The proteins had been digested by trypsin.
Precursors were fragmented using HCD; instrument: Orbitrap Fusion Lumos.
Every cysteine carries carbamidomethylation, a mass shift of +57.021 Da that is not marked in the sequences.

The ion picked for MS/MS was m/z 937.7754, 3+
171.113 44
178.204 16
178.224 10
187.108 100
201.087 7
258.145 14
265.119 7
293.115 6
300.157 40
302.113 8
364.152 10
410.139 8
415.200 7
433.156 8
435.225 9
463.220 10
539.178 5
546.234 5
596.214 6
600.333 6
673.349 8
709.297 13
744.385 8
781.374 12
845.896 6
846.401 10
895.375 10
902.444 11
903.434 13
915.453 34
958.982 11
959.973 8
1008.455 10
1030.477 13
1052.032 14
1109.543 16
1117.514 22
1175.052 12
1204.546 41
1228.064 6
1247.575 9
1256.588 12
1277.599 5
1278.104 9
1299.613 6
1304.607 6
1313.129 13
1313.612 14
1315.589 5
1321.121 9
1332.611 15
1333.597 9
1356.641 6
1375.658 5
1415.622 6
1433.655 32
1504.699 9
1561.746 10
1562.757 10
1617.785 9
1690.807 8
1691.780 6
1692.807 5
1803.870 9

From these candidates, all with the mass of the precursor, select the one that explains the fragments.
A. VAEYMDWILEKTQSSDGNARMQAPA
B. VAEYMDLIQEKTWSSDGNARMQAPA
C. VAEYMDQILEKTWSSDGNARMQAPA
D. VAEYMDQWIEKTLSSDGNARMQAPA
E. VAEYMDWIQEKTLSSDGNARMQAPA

The answer is VAEYMDWILEKTQSSDGNARMQAPA, option A. Count of matched b and y ions: 31 for A, 20 for B, 20 for C, 20 for D and 25 for E.

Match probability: 0.99
Assigned peaks: y2 at 187.108; y3 at 258.145; y6 at 673.349; y7 at 744.385; y9 at 915.453; y10 at 1030.477; y11 at 1117.514; y12 at 1204.546; y13 at 1332.611; y14 at 1433.655; y15 at 1561.746; y15++ at 781.374; y16 at 1690.807; y16++ at 845.896; y17 at 1803.870; y17++ at 902.444; y18++ at 958.982; y19++ at 1052.032; y20++ at 1109.543; y21++ at 1175.052; y22++ at 1256.588; y23++ at 1321.121; y24++ at 1356.641; b2 at 171.113; b3 at 300.157; b4 at 463.220; b6 at 709.297; b7 at 895.375; b8 at 1008.455; b22++ at 1277.599; b23++ at 1313.129; y13-NH3 at 1315.589; y14-H2O at 1415.622; y22-H2O++ at 1247.575; b23-NH3++ at 1304.607; a4 at 435.225; internal AE at 201.087; internal EY-CO at 265.119; internal EY at 293.115; internal DW at 302.113; internal AEY at 364.152; internal YMD at 410.139; internal DWI at 415.200; internal MDW at 433.156; y16++ M+1 at 846.401; b22++ M+1 at 1278.104; y15 M+1 at 1562.757